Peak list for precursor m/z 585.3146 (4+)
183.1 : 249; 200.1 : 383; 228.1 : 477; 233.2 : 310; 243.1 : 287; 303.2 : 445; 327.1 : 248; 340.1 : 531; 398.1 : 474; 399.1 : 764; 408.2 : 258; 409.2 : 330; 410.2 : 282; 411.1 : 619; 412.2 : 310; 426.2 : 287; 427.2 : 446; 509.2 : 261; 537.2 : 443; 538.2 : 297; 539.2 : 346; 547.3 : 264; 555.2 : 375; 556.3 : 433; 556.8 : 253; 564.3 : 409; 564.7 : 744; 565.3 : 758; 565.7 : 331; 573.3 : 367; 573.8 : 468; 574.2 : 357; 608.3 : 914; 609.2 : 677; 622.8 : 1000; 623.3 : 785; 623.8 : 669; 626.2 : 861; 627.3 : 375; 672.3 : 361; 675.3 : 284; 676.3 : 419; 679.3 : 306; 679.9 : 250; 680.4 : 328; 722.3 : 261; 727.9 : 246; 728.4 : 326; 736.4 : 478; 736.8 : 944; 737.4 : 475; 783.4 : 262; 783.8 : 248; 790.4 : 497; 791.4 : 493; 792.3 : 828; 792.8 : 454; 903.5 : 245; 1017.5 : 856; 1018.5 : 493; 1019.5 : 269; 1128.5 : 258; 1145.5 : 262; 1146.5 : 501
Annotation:
303.2,y2+
675.3,y5+
790.4,y6+
903.5,y7+
1017.5,y8+
509.2,y8++
1145.5,y9+
622.8,y10++
679.3,y11++
736.8,y12++
676.3,y17+++
426.2,b4+
555.2,b5+
626.2,b6+
1128.5,y9-NH3+
408.2,b4-H2O+
722.3,b7-NH3+
727.9,y12-NH3++ or y12-H2O++
627.3,b6+ isotope
Sequence: QSPLEALQNLVQNLDEKDRK, very high
Modified residues: none
Mass error: +0.2 ppm
Share of listed intensity explained: 30%
Protein match: FIST C-domain domain-containing protein (Tery_3390, Q10Z33)
Species: Trichodesmium erythraeum
Neutral mass: 2337.229 Da
Stretches of unproven order: Q1-P3, L7-Q8, E16-D18, R19-K20

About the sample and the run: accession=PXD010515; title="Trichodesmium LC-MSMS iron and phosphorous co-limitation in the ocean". The sample was prepared from Trichodesmium erythraeum IMS101. Enzyme used for proteolysis: trypsin. Spectra were acquired on Orbitrap Fusion. Low-resolution MS/MS; allow 0.5 m/z on fragment masses.